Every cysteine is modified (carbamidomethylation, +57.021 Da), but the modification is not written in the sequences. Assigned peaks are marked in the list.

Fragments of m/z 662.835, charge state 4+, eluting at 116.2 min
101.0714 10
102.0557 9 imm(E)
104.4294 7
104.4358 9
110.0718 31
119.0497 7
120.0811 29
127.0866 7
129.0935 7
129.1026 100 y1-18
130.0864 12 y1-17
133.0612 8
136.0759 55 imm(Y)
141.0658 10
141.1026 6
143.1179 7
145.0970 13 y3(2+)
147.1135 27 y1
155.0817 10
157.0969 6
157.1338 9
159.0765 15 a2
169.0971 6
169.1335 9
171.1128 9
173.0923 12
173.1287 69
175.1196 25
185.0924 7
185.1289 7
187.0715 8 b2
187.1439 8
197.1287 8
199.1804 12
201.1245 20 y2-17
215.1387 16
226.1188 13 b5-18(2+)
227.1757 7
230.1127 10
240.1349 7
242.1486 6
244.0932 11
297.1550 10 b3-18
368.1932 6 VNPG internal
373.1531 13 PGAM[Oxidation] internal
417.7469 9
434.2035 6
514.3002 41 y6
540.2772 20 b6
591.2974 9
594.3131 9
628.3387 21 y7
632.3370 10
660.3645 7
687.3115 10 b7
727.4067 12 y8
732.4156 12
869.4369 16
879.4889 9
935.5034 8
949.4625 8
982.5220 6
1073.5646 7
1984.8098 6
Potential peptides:
#1 GEKPGAM[Oxidation]PSETSSKLELYVNPGAAAK (90%)
Modified residues: oxidation on M7
Matched intensity: 44%
Cleavages seen: 8 of 25
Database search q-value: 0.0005
Protein: Oligopeptide ABC transporter, oligopeptide-binding protein (L490_3203, A0ABR4RC59)
Protein's organism: Bordetella bronchiseptica
Observed mass: 2647.311 Da
Order not shown by the fragments: G1-E2, K3-A6, P8-Y18, P21-A23

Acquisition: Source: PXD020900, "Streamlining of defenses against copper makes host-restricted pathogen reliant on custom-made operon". Sample organism: Bordetella bronchiseptica. Proteins were cut into peptides with trypsin. The peptides were measured on Q Exactive.